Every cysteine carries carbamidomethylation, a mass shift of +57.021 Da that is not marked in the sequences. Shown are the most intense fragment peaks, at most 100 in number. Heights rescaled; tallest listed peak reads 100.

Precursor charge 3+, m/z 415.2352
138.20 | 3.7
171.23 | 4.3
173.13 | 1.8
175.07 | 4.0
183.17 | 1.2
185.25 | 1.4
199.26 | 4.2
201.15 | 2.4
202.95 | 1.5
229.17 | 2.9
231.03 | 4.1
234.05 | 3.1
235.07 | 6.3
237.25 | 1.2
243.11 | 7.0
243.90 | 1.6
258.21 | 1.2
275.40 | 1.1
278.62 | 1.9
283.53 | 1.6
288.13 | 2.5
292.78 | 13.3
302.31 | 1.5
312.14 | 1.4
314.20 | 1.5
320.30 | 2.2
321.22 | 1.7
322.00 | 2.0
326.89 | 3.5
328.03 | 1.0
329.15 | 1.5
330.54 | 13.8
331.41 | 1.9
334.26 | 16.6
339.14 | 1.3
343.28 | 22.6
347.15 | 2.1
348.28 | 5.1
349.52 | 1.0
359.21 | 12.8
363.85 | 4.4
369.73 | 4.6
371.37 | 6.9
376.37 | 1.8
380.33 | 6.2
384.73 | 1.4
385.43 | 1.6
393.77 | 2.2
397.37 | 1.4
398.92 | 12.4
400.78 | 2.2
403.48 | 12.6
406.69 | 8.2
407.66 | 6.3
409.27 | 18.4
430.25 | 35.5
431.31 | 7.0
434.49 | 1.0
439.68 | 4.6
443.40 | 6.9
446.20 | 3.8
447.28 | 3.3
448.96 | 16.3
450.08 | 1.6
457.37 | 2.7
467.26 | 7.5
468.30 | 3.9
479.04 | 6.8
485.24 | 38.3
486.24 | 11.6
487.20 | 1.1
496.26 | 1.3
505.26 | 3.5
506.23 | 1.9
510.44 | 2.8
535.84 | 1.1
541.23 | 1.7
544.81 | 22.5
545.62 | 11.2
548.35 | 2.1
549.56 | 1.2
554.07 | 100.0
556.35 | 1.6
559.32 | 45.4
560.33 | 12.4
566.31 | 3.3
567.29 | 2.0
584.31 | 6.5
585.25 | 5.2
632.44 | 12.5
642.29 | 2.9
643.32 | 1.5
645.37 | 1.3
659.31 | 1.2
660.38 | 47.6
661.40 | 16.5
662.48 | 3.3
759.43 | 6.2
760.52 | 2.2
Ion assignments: 175.07 (y1 +R), 288.13 (y2 +L), 359.21 (y3 +A), 430.25 (y4 +A), 559.32 (y5 +E), 660.38 (y6 +T), 330.54 (y6++), 759.43 (y7 +V), 380.33 (y7++), 448.96 (y8++ +H), 505.26 (y9++ +L), 554.07 (y10++ +P), 235.07 (b2 +HP), 348.28 (b3 +L), 485.24 (b4 +H), 584.31 (b5 +V), 292.78 (b5++), 343.28 (b6++ +T), 544.81 (y10-H2O++), 467.26 (b4-H2O), 566.31 (b5-H2O), 334.26 (b6-H2O++), 398.92 (b7-H2O++), 409.27 (precursor-H2O+++), 431.31 (y4 13C), 486.24 (b4 13C), 560.33 (y5 13C), 661.40 (y6 13C), 760.52 (y7 13C)
Possible peptides:
#1 HPLHVTEAALR, 0.99
Formula: C55H90N18O15; Calculated mass: 1242.6833 Da; Precursor error: +0.4 ppm; Species: Thermaerobacillus caldiproteolyticus

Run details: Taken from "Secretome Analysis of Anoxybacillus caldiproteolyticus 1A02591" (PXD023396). Biological source: Thermaerobacillus caldiproteolyticus. Recorded for this sample: strain: 1A02591; material: culture supernatant (secretome); medium: casein medium (0.3% casein, 0.2% yeast extract, artificial seawater, pH 7.5); time: 12 h growth at 55°C; extract: TCA/acetone precipitated proteins, trypsin digest; genome: JAEILW000000000. Proteolysis: trypsin. Which instrument and fragmentation? LTQ Orbitrap Elite and CID. Fragment m/z values are accurate only to about 0.5.